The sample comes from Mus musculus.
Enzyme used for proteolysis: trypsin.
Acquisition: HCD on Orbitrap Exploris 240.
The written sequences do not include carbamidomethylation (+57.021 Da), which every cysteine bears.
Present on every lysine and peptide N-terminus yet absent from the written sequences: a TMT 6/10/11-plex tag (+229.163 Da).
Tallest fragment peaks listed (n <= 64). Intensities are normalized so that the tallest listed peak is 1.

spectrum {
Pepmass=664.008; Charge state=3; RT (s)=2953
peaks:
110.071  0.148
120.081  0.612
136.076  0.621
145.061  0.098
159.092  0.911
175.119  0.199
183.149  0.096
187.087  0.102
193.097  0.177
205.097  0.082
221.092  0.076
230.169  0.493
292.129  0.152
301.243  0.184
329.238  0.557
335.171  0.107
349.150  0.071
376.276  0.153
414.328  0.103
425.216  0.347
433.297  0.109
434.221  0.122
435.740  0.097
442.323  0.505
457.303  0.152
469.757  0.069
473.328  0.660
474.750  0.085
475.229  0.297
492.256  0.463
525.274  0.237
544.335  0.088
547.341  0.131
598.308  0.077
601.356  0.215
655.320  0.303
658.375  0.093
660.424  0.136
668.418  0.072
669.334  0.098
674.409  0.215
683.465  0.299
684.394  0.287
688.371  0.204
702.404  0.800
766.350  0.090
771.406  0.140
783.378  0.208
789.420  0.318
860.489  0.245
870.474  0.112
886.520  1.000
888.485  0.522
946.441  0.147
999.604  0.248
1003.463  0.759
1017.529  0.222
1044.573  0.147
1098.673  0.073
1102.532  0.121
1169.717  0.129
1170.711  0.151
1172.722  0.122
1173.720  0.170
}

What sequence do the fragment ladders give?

The precursor is at m/z 664.008, its charge is 3+, and its neutral mass is 1989.002 Da.

Series: y; read from: C-terminus; start: water plus a proton (19.018):
y1 175.119: +156.101 = R
y(n) 492.256: +317.137 = a mass that would fit M + W
y(n) 655.320: +163.064 = Y
y(n) 783.378: +128.058 = Q
y(n) 946.441: +163.063 = Y
y(n) 1003.463: +57.022 = G
y(n) 1102.532: +99.069 = V
Step from the final y ion to the whole peptide (MH+): 887.48 = an unassigned stretch

The b ions, taken from the N-terminus, build up from a proton (1.007):
b1 329.238: +328.231 = V with the terminal +229.16
b(n) 601.356: +272.118 = an unassigned stretch
b(n) 702.404: +101.048 = T
b(n) 888.485: +186.081 = W
b(n) 1044.573: +156.088 = a mass that would fit R, or G + V

So far the sequence reads V[272.118 Da]TWVGYQY[317.137 Da]R, with masses in place of the unread parts.

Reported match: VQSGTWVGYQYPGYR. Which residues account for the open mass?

272.118 Da is QSG, whose residues add up to 272.112.
317.137 Da is PGY, whose residues add up to 317.138.
The peptide's calculated mass is 1988.995 Da.

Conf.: almost certain, 99%
Ion assignments: y1+ at 175.119, y4+ at 492.256, y5+ at 655.320, y6+ at 783.378, y7+ at 946.441, y8+ at 1003.463, y9+ at 1102.532, b1+ at 329.238, b4+ at 601.356, b5+ at 702.404, b6+ at 888.485, b8+ at 1044.573, y4-NH3+ at 475.229, y6-NH3+ at 766.350, b5-H2O+ at 684.394, b6-H2O+ at 870.474, a1+ at 301.243, internal SG at 145.061, internal GY-CO at 193.097, internal GY at 221.092, internal YQ at 292.129, internal GYQ at 349.150, Y immonium at 136.076, W immonium at 159.092, whole tag at 230.169
Likely interfering peptide: VIPELNGK [z=2] - y1+ at 376.276, y2+ at 433.297, b2+ at 442.323, y3+ at 547.341, y4+ at 660.424, b4+ at 668.418, y6+ at 886.520, y7+ at 999.604